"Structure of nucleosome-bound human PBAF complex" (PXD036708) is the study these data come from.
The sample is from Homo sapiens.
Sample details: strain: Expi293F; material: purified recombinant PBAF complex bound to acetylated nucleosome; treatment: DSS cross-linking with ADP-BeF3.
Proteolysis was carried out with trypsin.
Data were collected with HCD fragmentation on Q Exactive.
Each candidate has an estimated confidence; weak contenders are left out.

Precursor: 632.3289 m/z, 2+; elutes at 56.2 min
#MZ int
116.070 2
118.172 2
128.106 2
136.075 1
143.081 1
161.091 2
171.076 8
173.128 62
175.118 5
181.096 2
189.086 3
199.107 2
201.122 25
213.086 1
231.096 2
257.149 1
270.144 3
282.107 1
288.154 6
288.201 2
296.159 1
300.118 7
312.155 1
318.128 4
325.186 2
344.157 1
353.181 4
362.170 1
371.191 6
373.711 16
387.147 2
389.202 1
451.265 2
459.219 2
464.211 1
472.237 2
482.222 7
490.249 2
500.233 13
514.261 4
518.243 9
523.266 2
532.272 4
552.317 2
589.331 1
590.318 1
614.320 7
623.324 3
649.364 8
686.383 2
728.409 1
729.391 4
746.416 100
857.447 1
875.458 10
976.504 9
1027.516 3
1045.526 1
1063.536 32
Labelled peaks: y6 = 746.42 | a2 = 173.13 | y9 = 1063.54 | b2 = 201.12 | y6 2+ = 373.71 | b5-H2O = 500.23 | y7 = 875.46 | b5 = 518.24 | y8 = 976.50 | y5 = 649.36 | ST-H2O internal = 171.08 | STE-H2O internal = 300.12 | b4-H2O = 371.19 | b3 = 288.15 | y1 = 175.12 | y9 2+ = 532.27 | y6-NH3 = 729.39 | STE internal = 318.13 | ST internal = 189.09 | b3-H2O = 270.14 | p-H2O 2+ = 623.32 | y5 2+ = 325.19 | a5 = 490.25 | PT-H2O internal = 181.10 | ST-CO internal = 161.09 | y9-H2O 2+ = 523.27 | y3 = 451.27 | TE internal = 231.10 | PT internal = 199.11 | y4 = 552.32 | PPTY internal = 459.22 | y2 = 288.20 | y7-H2O = 857.45 | y9-H2O = 1045.53 | PPT internal = 296.16 | b4 = 389.20 | PTY internal = 362.17 | TE-H2O internal = 213.09 | immonium Y = 136.08 | PTY-H2O internal = 344.16 | y6-H2O = 728.41
Likeliest peptide: SISTEPPTYLR (almost certain)
Modifications: none | Elemental formula: C56H90N14O19 | Bond coverage: 9 of 10 | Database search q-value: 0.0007 | Protein match: SWI/SNF-related matrix-associated actin-dependent regulator of chromatin subfamily B member 1 (SMARCB1, Q12824) | Position in protein: 111-121 | Taxon: Homo sapiens | Precursor neutral mass: 1262.643 Da | Peptide ends: one end was not made by the enzyme | Order not fixed by the main ion series: S1-I2